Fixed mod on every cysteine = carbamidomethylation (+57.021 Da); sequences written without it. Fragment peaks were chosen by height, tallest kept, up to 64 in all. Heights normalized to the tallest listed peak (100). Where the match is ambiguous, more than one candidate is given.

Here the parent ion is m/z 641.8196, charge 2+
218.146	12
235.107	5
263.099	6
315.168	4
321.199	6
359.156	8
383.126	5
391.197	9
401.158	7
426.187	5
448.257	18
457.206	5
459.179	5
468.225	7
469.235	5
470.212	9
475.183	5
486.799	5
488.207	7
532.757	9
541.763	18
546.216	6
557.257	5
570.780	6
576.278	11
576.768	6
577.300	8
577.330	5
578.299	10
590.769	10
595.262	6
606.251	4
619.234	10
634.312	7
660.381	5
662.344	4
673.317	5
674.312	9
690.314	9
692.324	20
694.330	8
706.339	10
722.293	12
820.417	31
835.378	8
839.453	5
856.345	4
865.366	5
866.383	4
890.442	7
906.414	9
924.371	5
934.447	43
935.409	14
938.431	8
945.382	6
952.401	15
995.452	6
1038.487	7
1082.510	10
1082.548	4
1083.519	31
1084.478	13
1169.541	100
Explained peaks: [(218.146, "y2"), (448.257, "y4"), (577.300, "y5"), (692.324, "y6"), (820.417, "y7"), (468.225, "y8++"), (1082.510, "y9"), (541.763, "y9++"), (1169.541, "y10"), (706.339, "b6"), (835.378, "b7"), (674.312, "y6-H2O"), (532.757, "y9-H2O++"), (576.278, "y10-H2O++"), (576.768, "y10-NH3++"), (235.107, "int SF"), (263.099, "int FD"), (359.156, "int DKD"), (391.197, "int FDK"), (475.183, "int DEMV")]
Possible peptides:
  LSFDKDEMVAK | 99%
Elemental formula: C56H91N13O19S | Calculated monoisotopic mass: 1281.6275 Da | Intensity explained: 46% | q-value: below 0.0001 | Source protein: Transaldolase (taldo1, A0A8C9ZCV5) | Neutral mass: 1281.625 Da | Order not shown by the fragments: M8-V9, A10-K11

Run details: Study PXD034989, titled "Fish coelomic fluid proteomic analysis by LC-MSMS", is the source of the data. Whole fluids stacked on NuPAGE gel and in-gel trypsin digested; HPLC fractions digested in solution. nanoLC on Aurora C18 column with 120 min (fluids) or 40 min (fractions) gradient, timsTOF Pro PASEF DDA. The proteins were cleaved with trypsin. Run on timsTOF Pro.